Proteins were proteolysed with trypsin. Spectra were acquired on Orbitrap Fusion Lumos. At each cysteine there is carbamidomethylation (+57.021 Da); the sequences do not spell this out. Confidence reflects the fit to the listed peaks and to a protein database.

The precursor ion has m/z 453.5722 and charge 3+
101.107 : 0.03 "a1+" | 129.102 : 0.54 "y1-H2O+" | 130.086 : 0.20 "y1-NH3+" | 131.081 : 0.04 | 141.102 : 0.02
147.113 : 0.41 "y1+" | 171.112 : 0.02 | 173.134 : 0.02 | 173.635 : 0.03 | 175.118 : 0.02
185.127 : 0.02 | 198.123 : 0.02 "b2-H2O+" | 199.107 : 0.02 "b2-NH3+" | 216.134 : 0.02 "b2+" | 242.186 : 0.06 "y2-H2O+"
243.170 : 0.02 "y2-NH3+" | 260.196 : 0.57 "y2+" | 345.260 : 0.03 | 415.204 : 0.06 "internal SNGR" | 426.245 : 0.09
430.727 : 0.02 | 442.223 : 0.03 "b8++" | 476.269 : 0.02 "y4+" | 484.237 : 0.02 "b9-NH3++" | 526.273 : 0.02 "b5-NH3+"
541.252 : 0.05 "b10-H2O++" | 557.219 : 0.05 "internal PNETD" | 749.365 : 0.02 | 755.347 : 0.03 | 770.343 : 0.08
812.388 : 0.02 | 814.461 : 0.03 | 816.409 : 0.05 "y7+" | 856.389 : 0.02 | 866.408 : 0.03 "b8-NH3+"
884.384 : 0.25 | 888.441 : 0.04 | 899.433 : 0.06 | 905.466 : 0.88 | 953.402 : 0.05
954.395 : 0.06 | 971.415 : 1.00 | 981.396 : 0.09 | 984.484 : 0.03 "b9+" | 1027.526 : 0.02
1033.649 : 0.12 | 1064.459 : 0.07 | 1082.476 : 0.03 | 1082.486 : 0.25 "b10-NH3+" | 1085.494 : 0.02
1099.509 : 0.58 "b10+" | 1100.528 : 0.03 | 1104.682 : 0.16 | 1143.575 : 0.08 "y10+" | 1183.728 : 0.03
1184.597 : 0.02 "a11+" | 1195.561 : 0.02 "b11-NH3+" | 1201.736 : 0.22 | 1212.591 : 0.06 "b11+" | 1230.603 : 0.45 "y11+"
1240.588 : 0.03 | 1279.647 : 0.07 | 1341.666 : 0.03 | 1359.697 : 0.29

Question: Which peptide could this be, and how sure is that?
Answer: KSNGRPNETDIK
Posterior probability: 99%

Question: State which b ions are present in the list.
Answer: b2, b8, b9, b10 and b11.

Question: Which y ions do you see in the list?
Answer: y1, y2, y4, y7, y10 and y11.

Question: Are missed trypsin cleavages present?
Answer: 1 skipped, after K1.